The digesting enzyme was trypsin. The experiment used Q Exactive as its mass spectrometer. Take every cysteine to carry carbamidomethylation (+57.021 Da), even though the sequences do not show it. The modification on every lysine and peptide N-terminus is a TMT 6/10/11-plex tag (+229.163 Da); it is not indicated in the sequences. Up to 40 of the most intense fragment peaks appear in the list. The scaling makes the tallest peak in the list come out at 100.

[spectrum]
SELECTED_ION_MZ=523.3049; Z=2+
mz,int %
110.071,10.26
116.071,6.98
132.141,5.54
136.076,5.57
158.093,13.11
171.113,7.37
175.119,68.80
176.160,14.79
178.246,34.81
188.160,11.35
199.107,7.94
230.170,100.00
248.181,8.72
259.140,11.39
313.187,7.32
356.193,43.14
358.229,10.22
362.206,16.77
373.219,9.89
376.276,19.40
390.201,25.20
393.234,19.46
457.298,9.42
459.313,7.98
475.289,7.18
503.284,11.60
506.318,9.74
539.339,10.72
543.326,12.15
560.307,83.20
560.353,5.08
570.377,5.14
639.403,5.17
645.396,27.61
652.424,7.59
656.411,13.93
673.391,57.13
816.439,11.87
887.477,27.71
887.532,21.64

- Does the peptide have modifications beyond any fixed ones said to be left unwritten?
  No, nothing to report.

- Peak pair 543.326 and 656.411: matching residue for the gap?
  The difference is 113.085, which corresponds to leucine or isoleucine (L/I), residue mass 113.084.

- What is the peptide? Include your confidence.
  CLGIPTR
Reliability: 0.98
Other contenders: none

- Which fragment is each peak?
  175.119 is y1 | 373.219 is y3 | 543.326 is y5 | 656.411 is y6 | 390.201 is b1 | 503.284 is b2 | 560.307 is b3 | 673.391 is b4 | 158.093 is y1-NH3 | 259.140 is y2-NH3 | 356.193 is y3-NH3 | 362.206 is a1 | 475.289 is a2 | 645.396 is a4 | 171.113 is internal LG | 199.107 is internal PT | 230.170 is whole tag

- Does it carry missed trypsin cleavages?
  No missed cleavages.

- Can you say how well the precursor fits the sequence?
  With a calculated m/z of 523.3049, the error comes to 0.0 ppm.